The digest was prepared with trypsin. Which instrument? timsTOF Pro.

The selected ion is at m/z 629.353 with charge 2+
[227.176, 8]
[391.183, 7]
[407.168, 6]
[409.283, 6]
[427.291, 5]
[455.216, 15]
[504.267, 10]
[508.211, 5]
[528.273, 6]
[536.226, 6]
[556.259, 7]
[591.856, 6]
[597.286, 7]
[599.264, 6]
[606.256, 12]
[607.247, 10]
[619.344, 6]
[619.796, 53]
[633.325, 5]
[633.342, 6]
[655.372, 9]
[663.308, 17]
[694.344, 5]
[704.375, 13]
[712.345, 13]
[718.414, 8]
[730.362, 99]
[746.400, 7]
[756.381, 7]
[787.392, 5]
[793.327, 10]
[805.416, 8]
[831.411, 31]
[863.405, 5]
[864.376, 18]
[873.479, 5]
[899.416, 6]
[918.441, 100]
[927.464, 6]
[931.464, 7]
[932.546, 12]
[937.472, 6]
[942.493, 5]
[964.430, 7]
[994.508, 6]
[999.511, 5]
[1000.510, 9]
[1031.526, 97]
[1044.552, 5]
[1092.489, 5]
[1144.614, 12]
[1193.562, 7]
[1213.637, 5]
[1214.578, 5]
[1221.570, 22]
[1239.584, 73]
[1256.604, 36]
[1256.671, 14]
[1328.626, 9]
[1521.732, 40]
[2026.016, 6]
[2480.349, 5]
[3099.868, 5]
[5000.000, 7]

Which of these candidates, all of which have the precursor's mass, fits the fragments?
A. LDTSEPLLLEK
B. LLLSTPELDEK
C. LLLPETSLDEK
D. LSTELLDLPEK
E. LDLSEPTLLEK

Choice B, LLLSTPELDEK.

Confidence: 0.99
Interpreted peaks:
391.183 y3
504.267 y4
730.362 y6
831.411 y7
918.441 y8
1031.526 y9
1144.614 y10
227.176 b2
427.291 b4
712.345 y6-H2O
409.283 b4-H2O
455.216 PELD internal